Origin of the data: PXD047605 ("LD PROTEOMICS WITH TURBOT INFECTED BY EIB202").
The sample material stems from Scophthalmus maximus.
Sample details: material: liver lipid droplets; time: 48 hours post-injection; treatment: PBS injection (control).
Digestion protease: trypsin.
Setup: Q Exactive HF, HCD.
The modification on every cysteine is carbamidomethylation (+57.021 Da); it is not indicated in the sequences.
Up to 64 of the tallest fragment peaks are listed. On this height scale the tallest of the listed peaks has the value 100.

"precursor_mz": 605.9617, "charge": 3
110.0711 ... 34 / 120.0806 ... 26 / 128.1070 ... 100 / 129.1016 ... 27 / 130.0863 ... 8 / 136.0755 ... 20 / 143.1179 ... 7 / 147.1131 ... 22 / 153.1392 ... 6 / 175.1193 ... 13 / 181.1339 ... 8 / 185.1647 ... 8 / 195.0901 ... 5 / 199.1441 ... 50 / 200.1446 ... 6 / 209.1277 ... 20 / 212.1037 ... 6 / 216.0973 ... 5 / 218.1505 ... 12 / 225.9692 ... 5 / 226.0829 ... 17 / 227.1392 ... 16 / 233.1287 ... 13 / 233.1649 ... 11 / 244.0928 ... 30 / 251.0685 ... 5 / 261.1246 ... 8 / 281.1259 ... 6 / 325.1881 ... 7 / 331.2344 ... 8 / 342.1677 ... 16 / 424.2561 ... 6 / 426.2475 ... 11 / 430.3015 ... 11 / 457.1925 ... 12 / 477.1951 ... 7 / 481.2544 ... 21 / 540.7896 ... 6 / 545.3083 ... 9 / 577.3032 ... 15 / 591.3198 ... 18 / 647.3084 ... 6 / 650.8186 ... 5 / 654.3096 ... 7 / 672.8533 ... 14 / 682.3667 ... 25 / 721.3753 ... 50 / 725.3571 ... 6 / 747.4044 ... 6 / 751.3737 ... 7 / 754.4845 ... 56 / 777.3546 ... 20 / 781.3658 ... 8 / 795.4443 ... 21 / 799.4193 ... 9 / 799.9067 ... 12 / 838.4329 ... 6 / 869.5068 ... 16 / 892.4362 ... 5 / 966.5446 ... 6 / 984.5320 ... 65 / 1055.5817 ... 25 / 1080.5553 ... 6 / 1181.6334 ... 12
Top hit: ENMPYTDAVIHEIQR - very high, 99%
Elemental formula: C78H122N22O26S | Share of listed intensity explained: 29% | Cleavages seen: 9 of 14 | Precursor neutral mass: 1814.863 Da
Peak identities: Imm-H = 110.07, Imm-Y = 136.08, y_1 = 175.12, a_2 = 216.10, b_2-18 = 226.08, b_2 = 244.09, y_12^3 = 481.25, y_9^2 = 540.79, y_4 = 545.31, y_10^2 = 591.32, internal PYTDAV = 647.31, y_11^2 = 672.85, y_5 = 682.37, y_12^2 = 721.38, y_6 = 795.44, y_10 = 1181.63